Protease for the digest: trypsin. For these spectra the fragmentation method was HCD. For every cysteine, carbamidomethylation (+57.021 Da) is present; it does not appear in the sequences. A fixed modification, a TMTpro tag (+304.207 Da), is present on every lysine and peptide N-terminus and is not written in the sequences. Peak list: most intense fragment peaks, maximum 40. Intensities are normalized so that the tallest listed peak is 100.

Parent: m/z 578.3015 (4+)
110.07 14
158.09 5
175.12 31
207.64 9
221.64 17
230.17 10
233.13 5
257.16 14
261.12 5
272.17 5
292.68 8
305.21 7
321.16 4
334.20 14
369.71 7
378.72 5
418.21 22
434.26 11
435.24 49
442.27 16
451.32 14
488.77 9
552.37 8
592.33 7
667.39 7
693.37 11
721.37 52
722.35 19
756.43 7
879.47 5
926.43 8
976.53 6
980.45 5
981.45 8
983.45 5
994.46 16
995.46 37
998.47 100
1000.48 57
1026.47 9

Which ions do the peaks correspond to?
y1 (451.32) | y2 (552.37) | y3 (667.39) | y5 (879.47) | y6 (976.53) | y6^2+ (488.77) | b1 (442.27) | b1^2+ (221.64) | b2^2+ (257.16) | b3^2+ (292.68) | b5 (756.43) | b5^2+ (378.72) | b5-18^2+ (369.71) | H immonium (110.07) | intact tag (305.21)

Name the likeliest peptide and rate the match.
#1 HAATAPPHSCPPDDTK	0.99

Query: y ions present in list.
y1, y2, y3, y5 and y6.

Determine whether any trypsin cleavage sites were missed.
No.